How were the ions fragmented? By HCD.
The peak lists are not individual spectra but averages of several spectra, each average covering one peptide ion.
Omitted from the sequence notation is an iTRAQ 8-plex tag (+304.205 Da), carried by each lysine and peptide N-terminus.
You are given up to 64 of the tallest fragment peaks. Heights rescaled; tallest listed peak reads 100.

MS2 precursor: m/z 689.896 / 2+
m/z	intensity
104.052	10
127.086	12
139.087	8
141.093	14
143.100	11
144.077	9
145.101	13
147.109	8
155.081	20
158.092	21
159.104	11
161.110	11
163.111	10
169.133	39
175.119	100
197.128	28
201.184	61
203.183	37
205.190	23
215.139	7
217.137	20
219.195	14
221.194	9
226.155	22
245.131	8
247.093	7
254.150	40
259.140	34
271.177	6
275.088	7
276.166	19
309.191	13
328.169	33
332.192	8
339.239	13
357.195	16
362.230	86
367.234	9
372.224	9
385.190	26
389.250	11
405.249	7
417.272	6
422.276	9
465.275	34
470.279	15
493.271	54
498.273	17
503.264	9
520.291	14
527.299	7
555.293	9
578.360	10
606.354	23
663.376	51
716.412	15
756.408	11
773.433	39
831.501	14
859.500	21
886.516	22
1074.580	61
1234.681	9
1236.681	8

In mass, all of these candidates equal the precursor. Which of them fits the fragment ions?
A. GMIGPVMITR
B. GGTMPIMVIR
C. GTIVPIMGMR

A, GMIGPVMITR.

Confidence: 99%
Fragment ions: 104.05 immonium M, 127.09 GP-CO internal, 155.08 GP internal, 158.09 y1-NH3, 169.13 PV-CO internal, 175.12 y1, 197.13 PV internal, 215.14 IT internal, 217.14 MI-CO internal, 245.13 MI internal, 254.15 GPV internal, 259.14 y2-NH3, 276.17 y2, 328.17 PVM internal, 362.23 b1, 367.23 IGPV internal, 372.22 y3-NH3, 385.19 GPVM internal, 389.25 y3, 465.28 a2, 493.27 b2, 503.26 y4-NH3, 520.29 y4, 578.36 a3, 606.35 b3, 663.38 b4, 716.41 y6, 756.41 y7-NH3, 773.43 y7, 831.50 a6, 859.50 b6, 886.52 y8